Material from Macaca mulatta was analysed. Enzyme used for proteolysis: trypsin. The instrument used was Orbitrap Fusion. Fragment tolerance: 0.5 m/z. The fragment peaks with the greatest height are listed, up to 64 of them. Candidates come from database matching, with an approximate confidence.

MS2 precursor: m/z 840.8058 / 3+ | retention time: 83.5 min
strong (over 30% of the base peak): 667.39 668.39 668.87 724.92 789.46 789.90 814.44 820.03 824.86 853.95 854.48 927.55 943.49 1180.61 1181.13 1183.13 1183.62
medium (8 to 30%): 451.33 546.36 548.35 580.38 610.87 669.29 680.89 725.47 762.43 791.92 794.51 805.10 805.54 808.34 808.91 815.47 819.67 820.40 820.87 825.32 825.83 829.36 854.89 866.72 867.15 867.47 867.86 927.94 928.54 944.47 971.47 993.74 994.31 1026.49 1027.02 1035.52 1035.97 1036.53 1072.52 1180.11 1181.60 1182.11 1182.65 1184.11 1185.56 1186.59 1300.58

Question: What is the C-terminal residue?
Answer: It is lysine (K).

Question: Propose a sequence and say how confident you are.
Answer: [+304.2071]-GK[+304.2071]PTVEDLEEFSEK[+304.2071] 99%

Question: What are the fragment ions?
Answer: 451.33 y1 | 546.36 b5++ | 580.38 y2 | 610.87 b6++ | 667.39 y3 | 668.39 b7++ | 724.92 b8++ | 789.46 b9++ | 794.51 b2 | 814.44 y4 | 853.95 b10++ | 927.55 b11++ | 943.49 y5 | 944.47 y5 M+1 | 971.47 b12++ | 1026.49 b13-H2O++ | 1035.52 b13++ | 1072.52 y6 | 1185.56 y7 | 1186.59 y7 M+1 | 1300.58 y8

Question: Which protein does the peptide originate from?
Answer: Hyaluronidase (EGK_14090, A0A8J8Y560), residues 419 to 432 (shared; other genes: 1).